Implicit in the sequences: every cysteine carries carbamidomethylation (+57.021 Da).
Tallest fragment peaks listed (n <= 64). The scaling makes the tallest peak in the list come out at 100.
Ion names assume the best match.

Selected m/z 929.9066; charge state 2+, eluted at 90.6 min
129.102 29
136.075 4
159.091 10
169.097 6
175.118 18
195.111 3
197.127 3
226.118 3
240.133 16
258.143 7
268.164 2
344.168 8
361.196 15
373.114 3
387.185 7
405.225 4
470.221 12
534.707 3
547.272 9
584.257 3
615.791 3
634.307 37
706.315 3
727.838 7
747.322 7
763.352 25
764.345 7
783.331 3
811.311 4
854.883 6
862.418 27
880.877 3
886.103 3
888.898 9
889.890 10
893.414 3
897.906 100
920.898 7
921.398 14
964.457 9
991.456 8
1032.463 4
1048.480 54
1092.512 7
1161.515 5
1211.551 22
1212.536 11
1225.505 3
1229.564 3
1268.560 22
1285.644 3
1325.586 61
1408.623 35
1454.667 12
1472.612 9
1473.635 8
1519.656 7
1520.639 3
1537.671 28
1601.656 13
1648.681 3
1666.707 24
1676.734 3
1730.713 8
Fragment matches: 175.118 y1 +R; 361.196 y2 +W; 547.272 y3 +W; 634.307 y4 +S; 763.352 y5 +E; 862.418 y6 +V; 991.456 y7 +E; 1048.480 y8 +G; 1211.551 y9 +Y; 1268.560 y10 +G; 1325.586 y11 +G; 1472.612 y12 +M[+15.9949]; 1601.656 y13 +E; 1730.713 y14 +E; 258.143 b2 +KE; 387.185 b3 +E; 1225.505 b11; 344.168 y2-NH3; 1408.623 y12-CH4SO; 1537.671 y13-CH4SO; 240.133 b2-H2O; 470.221 b4-CH4SO; 1032.463 b10-CH4SO; 1666.707 b14-H2O; 897.906 prec-CH4SO++; 920.898 prec-H2O++; 921.398 prec-NH3++; 136.075 Y immonium; 159.091 W immonium
Candidates, best first:
#1 KEEM[+15.9949]GGYGEVESWWR 0.99
Mods: oxidation on M4 | Formula: C82H115N21O27S | Calculated mass: 1857.7992 Da | Matched intensity: 75% | Bond coverage: 14 of 14 | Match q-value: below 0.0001 | Neutral mass: 1857.799 Da | Residues the ladder does not order: none

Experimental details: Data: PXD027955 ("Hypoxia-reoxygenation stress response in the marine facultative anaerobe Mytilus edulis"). Sample organism: Mytilus edulis. The sample: material: digestive gland mitochondria; extract: phosphoprotein enrichment; treatment: hypoxia-reoxygenation (10 min anoxia, 15 min reoxygenation). Proteins were digested with trypsin. Mass spectrometer used: Q Exactive.